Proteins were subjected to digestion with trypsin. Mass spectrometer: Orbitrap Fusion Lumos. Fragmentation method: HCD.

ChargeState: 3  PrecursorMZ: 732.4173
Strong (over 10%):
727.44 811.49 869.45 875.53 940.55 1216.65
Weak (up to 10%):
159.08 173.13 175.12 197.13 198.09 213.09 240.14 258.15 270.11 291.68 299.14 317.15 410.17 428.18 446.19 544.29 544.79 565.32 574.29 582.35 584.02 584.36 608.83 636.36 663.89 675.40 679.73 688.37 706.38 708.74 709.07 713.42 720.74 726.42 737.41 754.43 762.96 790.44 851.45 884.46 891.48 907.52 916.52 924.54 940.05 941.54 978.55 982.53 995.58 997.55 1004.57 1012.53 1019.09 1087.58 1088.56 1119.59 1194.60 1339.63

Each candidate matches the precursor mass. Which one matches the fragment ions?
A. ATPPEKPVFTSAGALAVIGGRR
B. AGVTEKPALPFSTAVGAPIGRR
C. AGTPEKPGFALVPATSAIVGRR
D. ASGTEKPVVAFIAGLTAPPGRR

(D)
Matched b and y ion counts: 1 for A, 1 for B, 1 for C and 20 for D.

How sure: 0.99
Assignments: y16²⁺ at 811.49; y17²⁺ at 875.53; precursor-H2O³⁺ at 726.42; y18²⁺ at 940.05; y21³⁺ M+1 at 709.07; int. EK-H2O at 240.14; y5 at 582.35; b5-H2O at 428.18; y1 at 175.12; y21³⁺ at 708.74; y14²⁺ at 713.42; y20³⁺ at 679.73; y20²⁺ at 1019.09; b11 at 1087.58; y5-NH3 at 565.32; b4-H2O at 299.14; b5 at 446.19; y15²⁺ at 762.96; y13²⁺ at 663.89; y5²⁺ at 291.68; y9 at 924.54; y7 at 754.43; y10 at 995.58; b4 at 317.15; b2 at 159.08; y9-NH3 at 907.52; y10-NH3 at 978.55; int. PV at 197.13; int. EK at 258.15; b3-H2O at 198.09; b13²⁺ at 636.36; b6 at 574.29; b11²⁺ at 544.29; y7-NH3 at 737.41